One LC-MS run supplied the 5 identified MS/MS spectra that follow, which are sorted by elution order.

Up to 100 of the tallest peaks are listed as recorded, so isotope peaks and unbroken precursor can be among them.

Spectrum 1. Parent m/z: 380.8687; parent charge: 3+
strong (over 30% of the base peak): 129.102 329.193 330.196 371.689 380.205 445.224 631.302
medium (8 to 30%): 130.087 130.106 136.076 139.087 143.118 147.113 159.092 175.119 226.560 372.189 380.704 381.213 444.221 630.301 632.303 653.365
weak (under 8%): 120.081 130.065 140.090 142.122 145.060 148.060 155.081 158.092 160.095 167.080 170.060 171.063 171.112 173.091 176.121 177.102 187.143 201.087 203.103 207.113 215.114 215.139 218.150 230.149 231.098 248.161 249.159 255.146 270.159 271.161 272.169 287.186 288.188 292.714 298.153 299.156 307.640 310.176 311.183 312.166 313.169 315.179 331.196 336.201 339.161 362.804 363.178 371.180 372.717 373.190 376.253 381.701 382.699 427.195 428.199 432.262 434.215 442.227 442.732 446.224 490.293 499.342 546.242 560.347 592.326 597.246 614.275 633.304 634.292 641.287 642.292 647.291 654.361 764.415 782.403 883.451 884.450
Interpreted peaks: 129.102 (y1-H2O), 130.087 (y1-NH3), 130.106 (y1-H2O iso1), 136.076 (imm(Y)), 145.060 (b2), 147.113 (y1), 230.149 (a3), 248.161 (y2), 376.253 (y3), 382.699 (y6-H2O(2+)), 442.227 (y7(2+)), 442.732 (y7(2+) iso1), 490.293 (y4), 653.365 (y5), 782.403 (y6), 883.451 (y7), 884.450 (y7 iso1)
Best match: SGITEYNKTK
Confidence: good, 90%

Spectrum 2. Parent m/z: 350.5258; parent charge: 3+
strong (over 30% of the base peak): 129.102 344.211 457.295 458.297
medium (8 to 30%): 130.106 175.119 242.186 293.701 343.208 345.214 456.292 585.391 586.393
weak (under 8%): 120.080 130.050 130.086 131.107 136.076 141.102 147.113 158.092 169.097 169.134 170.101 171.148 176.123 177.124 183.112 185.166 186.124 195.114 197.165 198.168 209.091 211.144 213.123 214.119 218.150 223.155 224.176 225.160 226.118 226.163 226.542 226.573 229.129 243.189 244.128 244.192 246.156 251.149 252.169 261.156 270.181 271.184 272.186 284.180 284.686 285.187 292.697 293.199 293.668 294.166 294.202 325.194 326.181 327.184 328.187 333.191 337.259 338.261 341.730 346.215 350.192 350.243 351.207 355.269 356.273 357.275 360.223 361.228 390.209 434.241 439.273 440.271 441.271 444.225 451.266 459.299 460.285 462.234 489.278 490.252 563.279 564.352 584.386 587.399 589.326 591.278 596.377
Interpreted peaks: 120.080 (imm(F)), 129.102 (y1-H2O), 130.086 (y1-NH3), 130.106 (y1-H2O iso1), 131.107 (y1-H2O iso2), 147.113 (y1), 158.092 (b3-H2O(2+)), 244.128 (y2-NH3), 261.156 (y2), 333.191 (b3), 360.223 (y3), 361.228 (y3 iso1), 434.241 (a4), 444.225 (b4-H2O), 462.234 (b4), 563.279 (a5), 591.278 (b5)
Best match: KFGEEVVNK
Confidence: good, 90%

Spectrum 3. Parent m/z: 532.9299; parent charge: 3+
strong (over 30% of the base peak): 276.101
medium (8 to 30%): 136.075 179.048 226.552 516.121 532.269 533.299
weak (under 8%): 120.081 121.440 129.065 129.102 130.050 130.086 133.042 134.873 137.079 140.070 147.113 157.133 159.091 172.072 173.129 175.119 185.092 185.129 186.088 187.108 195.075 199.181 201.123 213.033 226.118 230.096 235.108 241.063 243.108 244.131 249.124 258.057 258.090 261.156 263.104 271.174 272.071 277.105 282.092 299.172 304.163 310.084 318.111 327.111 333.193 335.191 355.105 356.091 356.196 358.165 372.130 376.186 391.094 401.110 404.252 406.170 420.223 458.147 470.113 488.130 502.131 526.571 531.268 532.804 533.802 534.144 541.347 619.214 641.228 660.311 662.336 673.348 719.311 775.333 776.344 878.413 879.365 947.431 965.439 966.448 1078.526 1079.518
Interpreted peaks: 129.102 (y1-H2O), 130.086 (y1-NH3), 136.075 (imm(Y)), 137.079 (imm(Y) iso1), 147.113 (y1), 318.111 (b3-NH3), 404.252 (y3), 406.170 (b4), 662.336 (y5), 878.413 (y7), 947.431 (y8-H2O), 965.439 (y8), 966.448 (y8 iso1), 1078.526 (y9)
Best match: YGNAIISSEEEEKK
Confidence: good, 85%

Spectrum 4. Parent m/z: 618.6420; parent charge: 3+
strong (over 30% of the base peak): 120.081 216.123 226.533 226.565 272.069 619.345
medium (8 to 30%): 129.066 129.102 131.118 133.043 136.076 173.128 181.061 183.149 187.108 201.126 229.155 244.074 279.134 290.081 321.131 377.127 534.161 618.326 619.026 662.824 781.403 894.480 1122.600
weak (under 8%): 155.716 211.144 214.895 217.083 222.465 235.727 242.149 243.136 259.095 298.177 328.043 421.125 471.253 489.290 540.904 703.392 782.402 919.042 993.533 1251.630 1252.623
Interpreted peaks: 129.102 (y1-H2O), 133.043 (imm(C(cam))), 136.076 (imm(Y)), 489.290 (y3), 781.403 (y5), 782.402 (y5 iso1), 894.480 (y6), 993.533 (y7), 1122.600 (y8), 1251.630 (y9), 1252.623 (y9 iso1)
Best match: LC[Carbamidomethyl]ESIEEVIEYWRK
Confidence: good, 90%

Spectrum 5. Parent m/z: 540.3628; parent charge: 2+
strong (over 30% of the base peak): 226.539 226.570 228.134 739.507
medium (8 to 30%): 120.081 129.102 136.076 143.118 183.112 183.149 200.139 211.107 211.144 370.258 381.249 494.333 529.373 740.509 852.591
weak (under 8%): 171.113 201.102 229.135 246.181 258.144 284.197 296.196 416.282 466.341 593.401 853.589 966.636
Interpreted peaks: 129.102 (y1-H2O), 143.118 (int. IG-CO), 171.113 (int. IG), 183.149 (int. IP-CO), 200.139 (a2), 211.107 (b2-NH3), 211.144 (int. IP), 228.134 (b2), 229.135 (b2 iso1), 246.181 (y2), 284.197 (int. IIG), 370.258 (y7(2+)), 381.249 (int. PIIG), 416.282 (y4), 494.333 (int. PIIGL), 529.373 (y5), 593.401 (int. PIIGLV), 739.507 (y7), 740.509 (y7 iso1), 852.591 (y8), 853.589 (y8 iso1), 966.636 (y9)
Best match: INIPIIGLVK
Confidence: firm, 98%

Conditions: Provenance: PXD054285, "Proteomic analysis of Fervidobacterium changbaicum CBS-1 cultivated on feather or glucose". Sample species: Fervidobacterium changbaicum. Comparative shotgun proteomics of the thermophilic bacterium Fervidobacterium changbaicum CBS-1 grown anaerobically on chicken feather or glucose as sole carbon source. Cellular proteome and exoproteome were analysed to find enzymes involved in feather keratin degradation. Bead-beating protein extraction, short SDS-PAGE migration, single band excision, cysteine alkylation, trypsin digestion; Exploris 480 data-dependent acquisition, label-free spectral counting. The sample: strain: CBS-1; genome: CP026721. The peptides come from proteins digested with trypsin. Measurements were performed with Orbitrap Exploris 480 as the instrument.